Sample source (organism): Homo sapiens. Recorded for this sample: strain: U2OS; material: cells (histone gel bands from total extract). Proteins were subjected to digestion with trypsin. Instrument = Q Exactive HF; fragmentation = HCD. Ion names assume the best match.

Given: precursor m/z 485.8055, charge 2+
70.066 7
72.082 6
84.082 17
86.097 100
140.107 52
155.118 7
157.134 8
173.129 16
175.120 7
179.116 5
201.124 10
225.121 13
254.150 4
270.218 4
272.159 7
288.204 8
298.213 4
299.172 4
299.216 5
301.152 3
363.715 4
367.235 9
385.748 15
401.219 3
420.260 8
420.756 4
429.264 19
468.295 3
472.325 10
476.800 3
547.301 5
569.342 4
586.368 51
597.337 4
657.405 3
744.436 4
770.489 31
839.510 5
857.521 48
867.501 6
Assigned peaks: 72.08 -> imm(V); 86.10 -> imm(L/I); 173.13 -> a2; 175.12 -> y1; 201.12 -> b2; 270.22 -> int(K[Propionyl]L-CO); 288.20 -> y2; 298.21 -> int(K[Propionyl]L); 299.17 -> int(K[Propionyl]N); 367.24 -> b3-H2O; 385.75 -> y5²⁺; 472.33 -> y3; 476.80 -> prec-H2O²⁺; 569.34 -> y4-NH3; 586.37 -> y4; 770.49 -> y5
Leading candidate: VTK[Propionyl]NK[Propionyl]LR (probable)
Mods: propionylation on K3 and propionylation on K5
Formula: C43H79N13O12
Theoretical neutral mass: 969.5971 Da
Mass error: -0.7 ppm
Share of listed intensity explained: 54%
Protein: Jouberin (AHI1, Q8N157)
Species: Homo sapiens
Precursor neutral mass: 969.596 Da